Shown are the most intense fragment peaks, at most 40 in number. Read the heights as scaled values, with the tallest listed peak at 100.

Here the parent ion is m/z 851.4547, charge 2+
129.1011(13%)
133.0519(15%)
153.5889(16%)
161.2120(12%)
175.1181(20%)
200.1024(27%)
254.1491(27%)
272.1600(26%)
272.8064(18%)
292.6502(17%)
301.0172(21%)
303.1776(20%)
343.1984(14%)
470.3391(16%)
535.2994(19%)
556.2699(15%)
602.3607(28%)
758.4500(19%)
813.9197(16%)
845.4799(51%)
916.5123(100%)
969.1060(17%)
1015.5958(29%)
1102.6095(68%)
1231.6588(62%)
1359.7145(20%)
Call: LSAAQESVASGVVTVQR (99%)
Mods: none; Chemical formula: C71H124N22O26; Matched intensity: 72%; Backbone bonds with an ion: 11 of 16; Taxon: Nitrospira moscoviensis
Peaks accounted for: [(916.5123, "y9"), (1102.6095, "y11"), (1231.6588, "y12"), (845.4799, "y8"), (1015.5958, "y10"), (602.3607, "y5"), (200.1024, "internal AQ"), (254.1491, "b3-H2O"), (272.1600, "b3"), (175.1181, "y1"), (1359.7145, "y13"), (303.1776, "y2"), (758.4500, "y7"), (343.1984, "b4")]

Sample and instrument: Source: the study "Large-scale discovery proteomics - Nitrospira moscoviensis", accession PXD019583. Origin (species): Nitrospira moscoviensis. Conditions of this sample: run type: fraction series; strain: M-1; genome: NZ_CP011801.1; material: cells; medium: NOB mineral salts medium with nitrite; setting: membrane bioreactor, steady state; extract: soluble protein fraction, high pH reversed-phase fractionated; fraction: high pH fraction 4. The peptides result from digestion with trypsin. Instrument = Q Exactive.